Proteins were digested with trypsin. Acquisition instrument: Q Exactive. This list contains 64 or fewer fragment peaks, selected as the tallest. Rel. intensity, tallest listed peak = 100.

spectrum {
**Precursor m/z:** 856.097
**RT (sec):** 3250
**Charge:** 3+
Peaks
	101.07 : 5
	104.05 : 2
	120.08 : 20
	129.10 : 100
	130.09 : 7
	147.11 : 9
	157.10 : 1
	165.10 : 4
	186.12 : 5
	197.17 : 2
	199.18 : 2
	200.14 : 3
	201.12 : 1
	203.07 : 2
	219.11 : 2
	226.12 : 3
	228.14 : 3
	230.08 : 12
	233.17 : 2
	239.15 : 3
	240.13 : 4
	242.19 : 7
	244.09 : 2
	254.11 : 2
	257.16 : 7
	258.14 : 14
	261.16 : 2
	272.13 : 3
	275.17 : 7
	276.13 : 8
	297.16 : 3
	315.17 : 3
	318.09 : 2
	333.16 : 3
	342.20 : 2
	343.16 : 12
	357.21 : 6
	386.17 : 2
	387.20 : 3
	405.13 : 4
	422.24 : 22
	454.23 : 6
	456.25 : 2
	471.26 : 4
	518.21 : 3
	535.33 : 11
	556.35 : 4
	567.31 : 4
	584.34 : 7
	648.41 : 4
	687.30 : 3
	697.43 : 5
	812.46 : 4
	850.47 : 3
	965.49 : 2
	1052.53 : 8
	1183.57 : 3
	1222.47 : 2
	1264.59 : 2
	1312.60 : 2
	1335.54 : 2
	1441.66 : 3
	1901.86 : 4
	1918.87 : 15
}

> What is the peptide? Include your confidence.
LKDNLIDQGKEEMSDSDIIFQK
Conf.: 99%
Alternative assignments: none found

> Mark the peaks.
101.07 Q immonium; 104.05 M immonium; 120.08 F immonium; 129.10 y(1)-H2O+; 130.09 y(1)-NH3+; 147.11 y(1)+; 186.12 GK internal; 200.14 NL-CO internal; 203.07 SD internal; 228.14 NL internal; 230.08 DN internal; 233.17 IF-CO internal; 242.19 b(2)+; 244.09 DQ internal; 257.16 y(2)-H2O+; 258.14 y(2)-NH3+; 261.16 IF internal; 275.17 y(2)+; 276.13 FQ internal; 297.16 GKE-H2O internal; 315.17 GKE internal; 318.09 DSD internal; 342.20 LID internal; 343.16 DNL internal; 357.21 b(3)+; 405.13 SDSD internal; 422.24 y(3)+; 454.23 b(4)-NH3+; 456.25 DNLI internal; 471.26 b(4)+; 535.33 y(4)+; 556.35 a(5)+; 567.31 b(5)-NH3+; 584.34 b(5)+; 648.41 y(5)+; 697.43 b(6)+; 812.46 b(7)+; 850.47 y(7)+; 965.49 y(8)+; 1052.53 y(9)+; 1183.57 y(10)+; 1312.60 y(11)+; 1441.66 y(12)+; 1901.86 b(17)-NH3+; 1918.87 b(17)+

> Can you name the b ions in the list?
b2, b3, b4, b5, b6, b7 and b17.

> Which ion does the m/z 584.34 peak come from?
Identity of m/z 584.34: b(5)+ - the first 5 residues (LKDNL), charge 1+.

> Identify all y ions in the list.
y1, y2, y3, y4, y5, y7, y8, y9, y10, y11 and y12.

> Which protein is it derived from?
Cytoplasmic filament protein A (cfpA, Q9RR47, Treponema phagedenis), residues 251 to 272.